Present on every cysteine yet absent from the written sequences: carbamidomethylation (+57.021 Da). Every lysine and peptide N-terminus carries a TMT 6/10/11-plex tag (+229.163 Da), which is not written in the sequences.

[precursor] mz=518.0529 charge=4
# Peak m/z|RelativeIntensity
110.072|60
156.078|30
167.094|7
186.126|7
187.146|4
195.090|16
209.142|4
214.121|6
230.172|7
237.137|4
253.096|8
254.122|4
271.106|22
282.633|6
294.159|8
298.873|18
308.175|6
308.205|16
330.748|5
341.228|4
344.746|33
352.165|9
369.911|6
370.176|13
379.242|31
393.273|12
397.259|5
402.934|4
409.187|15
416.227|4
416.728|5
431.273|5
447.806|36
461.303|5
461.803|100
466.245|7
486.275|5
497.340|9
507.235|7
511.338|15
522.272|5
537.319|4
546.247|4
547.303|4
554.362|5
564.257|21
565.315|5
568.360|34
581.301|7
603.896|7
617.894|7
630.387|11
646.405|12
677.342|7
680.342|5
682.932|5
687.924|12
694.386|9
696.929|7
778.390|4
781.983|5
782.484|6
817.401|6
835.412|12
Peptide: TKPHVNVGTIGHVDH - almost certain
Modified residues: only the fixed ones
Formula: C86[13C]8H151N25[15N]2O25
Theoretical neutral mass: 2068.1584 Da
Mass error: +11.7 ppm
Share of listed intensity explained: 77%
Cleavages seen: 13 of 14
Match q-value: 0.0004
Taxon: Desulfitobacterium hafniense
Neutral mass: 2068.182 Da
Termini: one end was not made by the enzyme
Order taken from the database: T1-K2
Peak annotations: b4++ 461.80, imm(H) 110.07, b6++ 568.36, b2++ 344.75, b6+++ 379.24, y1+ 156.08, y2+ 271.11, y5+ 564.26, GH internal 195.09, b4+++ 308.21, GHVD internal 409.19, b5++ 511.34, y3+ 370.18, b3++ 393.27, b8++ 646.41, y8+ 835.41, b9-H2O++ 687.92, y3-H2O+ 352.17, GHV internal 294.16, y2-H2O+ 253.10, cleaved tag 230.17, y4+ 507.24, b7++ 617.89, GH-CO internal 167.09, y6+ 677.34, VN-CO internal 186.13, b9++ 696.93, VN internal 214.12, IGH internal 308.18, b11++ isotope 782.48, y5++ 282.63, y8-H2O+ 817.40, b11++ 781.98, b8+++ 431.27, b5+++ 341.23, HV internal 237.14, y4++ 254.12, PHVNV internal 547.30, y7+ 778.39, y5-H2O+ 546.25, HV-CO internal 209.14

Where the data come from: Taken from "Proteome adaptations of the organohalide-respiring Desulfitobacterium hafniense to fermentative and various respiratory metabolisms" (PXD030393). The sample was sourced from Desulfitobacterium hafniense DCB-2. Recorded for this sample: strain: DCB-2; material: cells; extract: OFF-Gel peptide fraction; fraction: 10. Protein digestion was performed with trypsin. Instrument used: Orbitrap Fusion Lumos. Fragmentation used: HCD.